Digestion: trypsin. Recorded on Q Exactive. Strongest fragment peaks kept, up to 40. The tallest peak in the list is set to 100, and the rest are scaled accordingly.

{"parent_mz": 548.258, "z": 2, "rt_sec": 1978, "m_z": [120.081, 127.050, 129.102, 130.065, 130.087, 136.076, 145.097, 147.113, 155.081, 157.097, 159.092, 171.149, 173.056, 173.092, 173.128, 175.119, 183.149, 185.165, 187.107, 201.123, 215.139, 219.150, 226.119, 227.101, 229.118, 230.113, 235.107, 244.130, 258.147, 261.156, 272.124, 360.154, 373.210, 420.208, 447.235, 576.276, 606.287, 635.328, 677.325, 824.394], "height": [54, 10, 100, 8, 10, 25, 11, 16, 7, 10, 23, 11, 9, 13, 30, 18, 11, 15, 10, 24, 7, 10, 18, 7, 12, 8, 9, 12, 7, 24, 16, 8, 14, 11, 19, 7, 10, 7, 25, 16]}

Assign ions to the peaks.
imm F = 120.081, a2 = 129.102, y1-NH3 = 130.087, y1 = 147.113, b2 = 157.097, imm W = 159.092, a3 = 244.130, y2-H2O = 258.147, b3 = 272.124, y4 = 420.208, y5 = 606.287, y6 = 677.325, y7 = 824.394

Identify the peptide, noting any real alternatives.
GVDFAWGSEK
Estimated probability: 99%
Close rivals: nothing close

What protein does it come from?
glucan 1,3-beta-glucosidase (AA0117_g9375, A0A177D710, Alternaria alternata), residues 25 to 34.

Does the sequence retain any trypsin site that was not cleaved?
Missed sites: 0.

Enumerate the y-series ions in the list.
y1, y4, y5, y6 and y7.